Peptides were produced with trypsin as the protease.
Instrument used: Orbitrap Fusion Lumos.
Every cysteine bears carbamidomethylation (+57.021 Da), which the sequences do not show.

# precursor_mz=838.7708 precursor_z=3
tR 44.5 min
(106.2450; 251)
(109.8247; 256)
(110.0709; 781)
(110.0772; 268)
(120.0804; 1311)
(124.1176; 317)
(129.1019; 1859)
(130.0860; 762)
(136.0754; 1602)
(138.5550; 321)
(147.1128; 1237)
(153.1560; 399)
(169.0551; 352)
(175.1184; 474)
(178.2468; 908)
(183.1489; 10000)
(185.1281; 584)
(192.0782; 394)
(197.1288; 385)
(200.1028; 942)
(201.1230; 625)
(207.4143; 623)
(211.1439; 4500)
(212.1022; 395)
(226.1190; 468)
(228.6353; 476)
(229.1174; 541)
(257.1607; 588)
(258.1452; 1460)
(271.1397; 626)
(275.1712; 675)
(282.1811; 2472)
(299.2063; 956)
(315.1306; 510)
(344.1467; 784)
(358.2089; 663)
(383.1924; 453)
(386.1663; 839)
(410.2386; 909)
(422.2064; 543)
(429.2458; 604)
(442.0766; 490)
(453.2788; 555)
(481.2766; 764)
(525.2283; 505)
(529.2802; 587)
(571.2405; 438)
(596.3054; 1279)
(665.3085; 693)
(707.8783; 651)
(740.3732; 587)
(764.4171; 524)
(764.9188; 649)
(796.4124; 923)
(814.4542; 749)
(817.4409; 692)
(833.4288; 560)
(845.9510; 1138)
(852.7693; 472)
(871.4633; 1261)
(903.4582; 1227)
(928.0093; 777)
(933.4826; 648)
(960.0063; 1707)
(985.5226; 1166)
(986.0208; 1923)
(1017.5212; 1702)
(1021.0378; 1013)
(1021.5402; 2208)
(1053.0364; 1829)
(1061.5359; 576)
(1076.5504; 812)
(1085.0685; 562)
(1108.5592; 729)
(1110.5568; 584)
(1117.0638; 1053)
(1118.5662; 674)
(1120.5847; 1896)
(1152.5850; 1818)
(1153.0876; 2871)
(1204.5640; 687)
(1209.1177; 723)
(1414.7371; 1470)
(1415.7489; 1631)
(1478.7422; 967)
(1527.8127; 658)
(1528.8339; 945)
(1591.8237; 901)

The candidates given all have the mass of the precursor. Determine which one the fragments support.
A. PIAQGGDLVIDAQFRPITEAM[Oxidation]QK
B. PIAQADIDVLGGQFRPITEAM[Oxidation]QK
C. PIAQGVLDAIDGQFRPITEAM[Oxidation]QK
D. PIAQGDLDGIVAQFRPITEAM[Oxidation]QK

Choose B, PIAQADIDVLGGQFRPITEAM[Oxidation]QK. How many b and y ions match? 12 for A, 19 for B, 12 for C and 12 for D.

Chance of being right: 98%
Explained peaks: 120.08 (imm(F)), 129.10 (y1-H2O), 130.09 (y1-NH3), 147.11 (y1), 183.15 (a2), 185.13 (internal-IA), 200.10 (internal-AQ), 201.12 (internal-DI-CO), 211.14 (b2), 229.12 (internal-DI), 257.16 (y2-H2O), 258.15 (y2-NH3), 271.14 (internal-AQA), 275.17 (y2), 282.18 (b3), 315.13 (internal-QAD), 344.15 (internal-DID), 358.21 (y3-CH4SO), 386.17 (internal-AQAD), 410.24 (b4), 422.21 (y3), 429.25 (y4-CH4SO), 453.28 (a5), 481.28 (b5), 596.31 (b6), 764.42 (y14-CH4SO 2+), 764.92 (y14-CH4SO 2+ M+1), 796.41 (y14 2+), 817.44 (p-CH4SO 3+), 845.95 (y15 2+), 871.46 (y16-CH4SO 2+), 903.46 (y16 2+), 928.01 (y17-CH4SO 2+), 960.01 (y17 2+), 985.52 (y18-CH4SO 2+), 986.02 (y18-CH4SO 2+ M+1), 1017.52 (y18 2+), 1021.04 (y19-CH4SO 2+), 1021.54 (y19-CH4SO 2+ M+1), 1053.04 (y19 2+), 1085.07 (y20-CH4SO 2+), 1108.56 (y20-NH3 2+), 1117.06 (y20 2+), 1120.58 (y21-CH4SO 2+), 1152.59 (y21 2+), 1153.09 (y21 2+ M+1), 1209.12 (y22 2+), 1414.74 (y13-CH4SO), 1415.75 (y13-CH4SO M+1), 1478.74 (y13), 1591.82 (y14)